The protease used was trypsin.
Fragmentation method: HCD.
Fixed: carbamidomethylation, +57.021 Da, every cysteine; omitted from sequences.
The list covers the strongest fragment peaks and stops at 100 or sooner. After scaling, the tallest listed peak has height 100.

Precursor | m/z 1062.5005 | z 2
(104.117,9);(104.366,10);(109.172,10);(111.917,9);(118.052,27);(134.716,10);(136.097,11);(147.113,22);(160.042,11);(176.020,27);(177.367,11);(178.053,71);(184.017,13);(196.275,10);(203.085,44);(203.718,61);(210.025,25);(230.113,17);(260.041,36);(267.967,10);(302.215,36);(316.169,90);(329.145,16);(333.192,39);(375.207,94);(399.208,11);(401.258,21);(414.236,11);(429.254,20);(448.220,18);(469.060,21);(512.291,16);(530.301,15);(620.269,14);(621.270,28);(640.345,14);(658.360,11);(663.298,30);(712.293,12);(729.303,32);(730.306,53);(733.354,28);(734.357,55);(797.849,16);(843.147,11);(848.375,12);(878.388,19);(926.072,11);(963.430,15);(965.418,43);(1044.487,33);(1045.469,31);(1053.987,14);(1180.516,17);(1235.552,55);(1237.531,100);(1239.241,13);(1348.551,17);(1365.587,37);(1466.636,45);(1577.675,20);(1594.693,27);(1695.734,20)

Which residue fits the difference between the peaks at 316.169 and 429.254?
Taking the difference yields 113.085, in agreement with leucine or isoleucine (L/I), residue mass 113.084.

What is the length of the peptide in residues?
19 residues in total.

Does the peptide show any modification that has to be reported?
No, none.

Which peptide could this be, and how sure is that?
MALLTQTQGSQSSQCQPMK
Confidence: confident

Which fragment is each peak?
y1	147.113
y3	375.207
y5	663.298
y7	878.388
y8	965.418
y10	1180.516
y11	1237.531
y12	1365.587
y13	1466.636
y14	1594.693
y14^2	797.849
y15	1695.734
y15^2	848.375
b2	203.085
b3	316.169
b4	429.254
b5	530.301
b6	658.360
y12-NH3	1348.551
y14-NH3	1577.675
b5-H2O	512.291
b6-H2O	640.345
a4	401.258
precursor-NH3^2	1053.987
internal-TQ	230.113

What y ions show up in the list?
y1, y3, y5, y7, y8, y10, y11, y12, y13, y14 and y15.

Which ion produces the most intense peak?
Identity of m/z 1237.531: y11 - the last 11 residues (GSQSSQCQPMK), charge 1+.

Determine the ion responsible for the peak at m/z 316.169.
m/z 316.169 = b3; the first 3 residues (MAL), charge 1+.

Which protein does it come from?
Zinc finger protein with KRAB and SCAN domains 4 (ZKSCAN4, Q969J2), residues 156 to 174.